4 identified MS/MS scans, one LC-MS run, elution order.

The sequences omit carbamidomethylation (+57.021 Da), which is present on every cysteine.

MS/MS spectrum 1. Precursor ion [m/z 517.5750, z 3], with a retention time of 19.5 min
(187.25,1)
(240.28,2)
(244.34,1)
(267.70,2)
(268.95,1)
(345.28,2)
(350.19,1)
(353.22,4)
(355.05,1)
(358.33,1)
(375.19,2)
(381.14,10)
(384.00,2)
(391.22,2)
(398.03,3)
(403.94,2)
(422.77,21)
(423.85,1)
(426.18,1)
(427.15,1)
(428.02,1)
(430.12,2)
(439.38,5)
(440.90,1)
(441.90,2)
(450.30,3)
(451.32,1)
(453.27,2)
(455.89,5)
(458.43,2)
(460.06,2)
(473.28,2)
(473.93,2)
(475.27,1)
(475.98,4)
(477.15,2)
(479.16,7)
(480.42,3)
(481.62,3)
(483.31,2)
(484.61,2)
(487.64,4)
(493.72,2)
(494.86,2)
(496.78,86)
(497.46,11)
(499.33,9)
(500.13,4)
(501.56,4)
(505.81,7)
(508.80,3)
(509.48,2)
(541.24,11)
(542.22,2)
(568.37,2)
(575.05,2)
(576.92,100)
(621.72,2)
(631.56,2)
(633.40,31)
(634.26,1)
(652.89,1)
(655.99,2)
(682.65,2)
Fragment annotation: y7++ at 439.38, y8++ +D at 496.78, y9++ +C at 576.92, y10++ +L at 633.40, y10+++ at 422.77, b4-H2O+ at 381.14, b5-H2O+ at 541.24, b5-H2O+ 13C at 542.22
Match: EGVLCDENM(ox)RGVR (95%)
PTMs: oxidation on M9; Species: Trypanosoma brucei; Order not shown by the fragments: E1-V3, E7-R13

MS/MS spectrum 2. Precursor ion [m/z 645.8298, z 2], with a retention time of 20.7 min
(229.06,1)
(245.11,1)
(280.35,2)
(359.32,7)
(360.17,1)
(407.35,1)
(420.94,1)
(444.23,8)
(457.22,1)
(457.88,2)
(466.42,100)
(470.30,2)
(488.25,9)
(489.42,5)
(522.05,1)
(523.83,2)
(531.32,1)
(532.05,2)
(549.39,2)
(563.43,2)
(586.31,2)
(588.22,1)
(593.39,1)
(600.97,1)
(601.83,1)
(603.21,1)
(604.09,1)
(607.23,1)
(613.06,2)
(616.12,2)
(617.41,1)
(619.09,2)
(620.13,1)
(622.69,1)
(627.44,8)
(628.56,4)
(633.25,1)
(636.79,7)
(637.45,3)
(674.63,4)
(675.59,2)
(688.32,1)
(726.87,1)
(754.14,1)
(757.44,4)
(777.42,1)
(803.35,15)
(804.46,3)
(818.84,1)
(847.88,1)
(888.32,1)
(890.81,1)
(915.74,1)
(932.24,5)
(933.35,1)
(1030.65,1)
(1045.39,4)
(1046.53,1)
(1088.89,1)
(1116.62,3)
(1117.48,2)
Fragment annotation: y3+ +IAR at 359.32, y4+ +E at 488.25, y8++ at 466.42, b7+ at 803.35, b8+ +E at 932.24, b9+ +I at 1045.39, b10+ +A at 1116.62, y4-H2O+ at 470.30, p-H2O++ at 636.79, b7+ 13C at 804.46, b8+ 13C at 933.35, b10+ 13C at 1117.48
Match: IMDTRADEIAR (99%)
PTMs: none; Species: Trypanosoma brucei; Order not shown by the fragments: I1-D3, T4-D7

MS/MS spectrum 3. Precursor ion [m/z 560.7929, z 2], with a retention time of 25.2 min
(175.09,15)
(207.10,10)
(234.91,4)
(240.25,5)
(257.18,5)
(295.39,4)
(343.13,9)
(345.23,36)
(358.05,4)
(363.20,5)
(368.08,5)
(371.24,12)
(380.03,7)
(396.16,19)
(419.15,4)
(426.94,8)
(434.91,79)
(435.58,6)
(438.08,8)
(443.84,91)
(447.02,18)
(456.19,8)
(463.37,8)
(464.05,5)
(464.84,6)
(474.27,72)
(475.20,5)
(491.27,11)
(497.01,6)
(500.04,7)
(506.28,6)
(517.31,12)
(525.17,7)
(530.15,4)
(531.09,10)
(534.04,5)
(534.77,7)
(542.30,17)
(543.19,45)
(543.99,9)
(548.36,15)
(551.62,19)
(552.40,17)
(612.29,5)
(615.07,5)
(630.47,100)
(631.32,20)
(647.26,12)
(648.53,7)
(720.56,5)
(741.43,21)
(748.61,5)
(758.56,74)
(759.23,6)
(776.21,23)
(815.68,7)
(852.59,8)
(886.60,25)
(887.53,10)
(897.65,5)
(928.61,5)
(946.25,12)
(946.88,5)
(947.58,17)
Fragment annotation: y1+ +R at 175.09, y3+ +GL at 345.23, y4+ +E at 474.27, y6+ +GV at 630.47, y7+ +Q at 758.56, y8+ +Q at 886.60, y8++ at 443.84, y9++ +F at 517.31, b3+ +SFQ at 363.20, b4+ +Q at 491.27, b5+ +G at 548.36, b6+ +V at 647.26, b7+ +E at 776.21, b9+ +GL at 946.25, y4-H2O+ at 456.19, y6-H2O+ at 612.29, y7-NH3+ at 741.43, y8-H2O++ at 434.91, b5-H2O+ at 530.15, b5-NH3+ at 531.09, b7-NH3+ at 759.23, a2+ at 207.10, a4+ at 463.37, p-H2O++ at 551.62, y4+ 13C at 475.20, y6+ 13C at 631.32, y8+ 13C at 887.53
Match: SFQQGVEGLR (99%)
PTMs: none; Species: Trypanosoma brucei; Order not shown by the fragments: G8-L9

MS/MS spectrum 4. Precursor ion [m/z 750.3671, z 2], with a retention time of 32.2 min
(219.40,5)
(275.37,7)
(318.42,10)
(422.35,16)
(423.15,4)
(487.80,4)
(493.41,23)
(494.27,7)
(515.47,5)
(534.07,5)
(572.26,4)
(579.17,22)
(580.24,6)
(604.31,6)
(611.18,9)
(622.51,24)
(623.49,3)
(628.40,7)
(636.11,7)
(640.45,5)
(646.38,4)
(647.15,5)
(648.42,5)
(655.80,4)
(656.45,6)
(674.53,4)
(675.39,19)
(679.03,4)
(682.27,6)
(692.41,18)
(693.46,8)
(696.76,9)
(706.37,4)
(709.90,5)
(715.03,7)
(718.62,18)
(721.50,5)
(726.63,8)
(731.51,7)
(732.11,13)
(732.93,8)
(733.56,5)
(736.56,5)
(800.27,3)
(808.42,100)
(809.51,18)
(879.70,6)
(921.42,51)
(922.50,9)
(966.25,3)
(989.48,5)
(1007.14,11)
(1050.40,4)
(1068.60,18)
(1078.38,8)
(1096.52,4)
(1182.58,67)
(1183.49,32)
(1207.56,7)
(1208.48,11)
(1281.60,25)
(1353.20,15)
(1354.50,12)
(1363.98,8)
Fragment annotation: y2+ +QK at 275.37, y3+ +F at 422.35, y4+ +A at 493.41, y5+ +E at 622.51, y7+ +GE at 808.42, y8+ +I at 921.42, y9+ +F at 1068.60, y10+ +N at 1182.58, y11+ +V at 1281.60, b3+ +M(ox)AV at 318.42, b5+ +NF at 579.17, b6+ +I at 692.41, b10+ at 1078.38, y5-H2O+ at 604.31, b6-H2O+ at 674.53, b6-NH3+ at 675.39, b7-H2O+ at 731.51, b9-H2O+ at 989.48, b11-H2O+ at 1207.56, b11-NH3+ at 1208.48, y3+ 13C at 423.15, y4+ 13C at 494.27, b5+ 13C at 580.24, y5+ 13C at 623.49, b6+ 13C at 693.46, y7+ 13C at 809.51, y8+ 13C at 922.50, y10+ 13C at 1183.49
Match: M(ox)AVNFIGEEAFQK (99%)
PTMs: oxidation on M1; Species: Trypanosoma brucei; Order not shown by the fragments: M1-A2, G7-E8, Q12-K13

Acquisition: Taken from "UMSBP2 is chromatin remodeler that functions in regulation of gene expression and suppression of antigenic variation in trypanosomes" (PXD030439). The sample was obtained from Trypanosoma brucei. enzyme=trypsin. Measured on LTQ Orbitrap (CID). Expect fragment mass errors of up to 0.5 m/z.